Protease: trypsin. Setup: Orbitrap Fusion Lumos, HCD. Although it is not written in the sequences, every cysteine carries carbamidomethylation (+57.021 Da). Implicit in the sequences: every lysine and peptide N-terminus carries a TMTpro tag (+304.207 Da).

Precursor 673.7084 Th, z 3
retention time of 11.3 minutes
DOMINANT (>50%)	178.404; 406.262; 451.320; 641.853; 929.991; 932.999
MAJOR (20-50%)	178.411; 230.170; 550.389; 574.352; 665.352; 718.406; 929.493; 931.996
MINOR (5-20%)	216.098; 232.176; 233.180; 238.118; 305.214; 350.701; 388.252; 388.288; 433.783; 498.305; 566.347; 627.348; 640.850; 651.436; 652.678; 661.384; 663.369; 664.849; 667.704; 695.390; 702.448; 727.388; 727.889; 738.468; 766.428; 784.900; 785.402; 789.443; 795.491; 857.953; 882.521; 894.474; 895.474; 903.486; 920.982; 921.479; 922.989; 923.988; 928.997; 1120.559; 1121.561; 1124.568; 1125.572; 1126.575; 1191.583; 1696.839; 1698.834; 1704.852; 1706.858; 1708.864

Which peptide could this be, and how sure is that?
KEEEEAEDK - very high

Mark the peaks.
451.320 y1, 785.402 b8++ M+1, 305.214 tag ion, 895.474 y5, 784.900 b8++, 566.347 y2, 766.428 y4, 627.348 b5++, 498.305 b3++, 695.390 y3, 433.783 b2++, 727.889 b7++ M+1, 667.704 precursor-H2O+++, 727.388 b7++

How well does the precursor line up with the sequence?
Referenced to the computed m/z of 673.7069, the error is +2.2 ppm.

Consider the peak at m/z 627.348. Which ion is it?
The peak at m/z 627.348 comes from b5++, that is, the first 5 residues (KEEEE), charge 2+.

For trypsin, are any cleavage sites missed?
It contains 1, located after K1.

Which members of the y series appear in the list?
y1, y2, y3, y4 and y5.